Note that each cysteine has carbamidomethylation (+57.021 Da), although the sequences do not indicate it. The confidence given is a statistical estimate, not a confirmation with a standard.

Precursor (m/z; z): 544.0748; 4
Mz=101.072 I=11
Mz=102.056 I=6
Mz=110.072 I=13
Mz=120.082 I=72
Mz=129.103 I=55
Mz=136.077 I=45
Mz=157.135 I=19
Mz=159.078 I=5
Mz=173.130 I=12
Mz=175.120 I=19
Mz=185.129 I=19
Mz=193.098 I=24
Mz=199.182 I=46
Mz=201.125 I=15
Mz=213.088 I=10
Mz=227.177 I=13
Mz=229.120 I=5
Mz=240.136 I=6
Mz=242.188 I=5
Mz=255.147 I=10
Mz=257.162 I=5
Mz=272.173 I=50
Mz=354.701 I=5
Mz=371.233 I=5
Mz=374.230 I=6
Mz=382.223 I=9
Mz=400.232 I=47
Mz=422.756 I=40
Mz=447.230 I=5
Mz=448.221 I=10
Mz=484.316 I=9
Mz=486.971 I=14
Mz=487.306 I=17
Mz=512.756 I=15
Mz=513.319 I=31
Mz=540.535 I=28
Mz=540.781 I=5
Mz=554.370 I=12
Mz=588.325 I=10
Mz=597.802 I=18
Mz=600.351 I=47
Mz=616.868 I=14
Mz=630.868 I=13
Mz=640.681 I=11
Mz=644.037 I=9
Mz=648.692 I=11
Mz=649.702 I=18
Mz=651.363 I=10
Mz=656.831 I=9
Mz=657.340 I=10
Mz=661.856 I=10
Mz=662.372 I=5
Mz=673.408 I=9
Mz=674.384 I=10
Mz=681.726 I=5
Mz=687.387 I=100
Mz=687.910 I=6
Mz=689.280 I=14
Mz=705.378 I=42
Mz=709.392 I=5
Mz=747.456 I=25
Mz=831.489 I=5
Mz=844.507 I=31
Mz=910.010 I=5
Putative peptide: ILKEIEVKKEYLSSLQPR
Confidence in the match: 0.99
Also possible: -
Mods: none; Elemental formula: C99H169N25O29; Theoretical neutral mass: 2172.2518 Da; Error: +8.4 ppm; Intensity explained: 41%; Taxon: Homo sapiens; Neutral mass: 2172.270 Da; Residues the ladder does not order: I5-L12
Peaks accounted for:
175.120 → y1
272.173 → y2
400.232 → y3
513.319 → y4
257.162 → y4²⁺
600.351 → y5
687.387 → y6
910.010 → y15²⁺
649.702 → y16³⁺
227.177 → b2
484.316 → b4
255.147 → y2-NH3
382.223 → y3-H2O
199.182 → a2
371.233 → internal LKE
101.072 → imm Q
102.056 → imm E
136.077 → imm Y

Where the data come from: The sample was obtained from Homo sapiens. Experimental condition: extract: whole proteome; method: triplex SILAC (light/medium/heavy), basic reversed-phase fractionation, Q Exactive; silac mix: light DMSO, medium lenalidomide 1 uM, heavy lenalidomide 10 uM; fraction: 23. Cleaved with trypsin. Fragmentation = HCD.